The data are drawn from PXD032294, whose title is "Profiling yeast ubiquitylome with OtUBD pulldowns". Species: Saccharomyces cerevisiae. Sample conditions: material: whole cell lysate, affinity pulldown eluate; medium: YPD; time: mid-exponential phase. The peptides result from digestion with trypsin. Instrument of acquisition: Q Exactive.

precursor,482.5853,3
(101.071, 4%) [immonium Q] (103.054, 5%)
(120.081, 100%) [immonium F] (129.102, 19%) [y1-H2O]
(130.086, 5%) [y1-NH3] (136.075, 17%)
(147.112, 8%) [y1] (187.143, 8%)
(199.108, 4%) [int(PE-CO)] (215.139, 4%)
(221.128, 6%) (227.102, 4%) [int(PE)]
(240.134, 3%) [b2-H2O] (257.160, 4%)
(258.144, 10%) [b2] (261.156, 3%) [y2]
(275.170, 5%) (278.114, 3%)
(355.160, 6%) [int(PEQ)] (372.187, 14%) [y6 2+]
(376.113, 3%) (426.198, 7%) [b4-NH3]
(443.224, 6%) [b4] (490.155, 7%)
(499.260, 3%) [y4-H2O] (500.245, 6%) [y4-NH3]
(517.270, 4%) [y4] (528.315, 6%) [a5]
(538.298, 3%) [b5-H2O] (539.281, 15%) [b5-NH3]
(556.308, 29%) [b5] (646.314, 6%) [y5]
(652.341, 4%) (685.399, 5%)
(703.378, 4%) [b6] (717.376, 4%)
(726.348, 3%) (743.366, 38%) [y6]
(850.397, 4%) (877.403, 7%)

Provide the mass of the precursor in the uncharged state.
1444.734 Da, obtained as 3 × (m/z − 1.00728).

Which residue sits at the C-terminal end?
Lysine (K)

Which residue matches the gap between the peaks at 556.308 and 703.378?
The observed gap, 147.070, agrees with the residue mass of phenylalanine (F), 147.068.

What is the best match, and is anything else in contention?
KEANLFPEQQNK (0.99)

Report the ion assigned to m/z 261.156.
The identity of the m/z 261.156 peak is y2: the last 2 residues (NK), charge 1+.

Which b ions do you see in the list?
b2, b4, b5 and b6.

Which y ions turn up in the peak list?
y1, y2, y4, y5 and y6.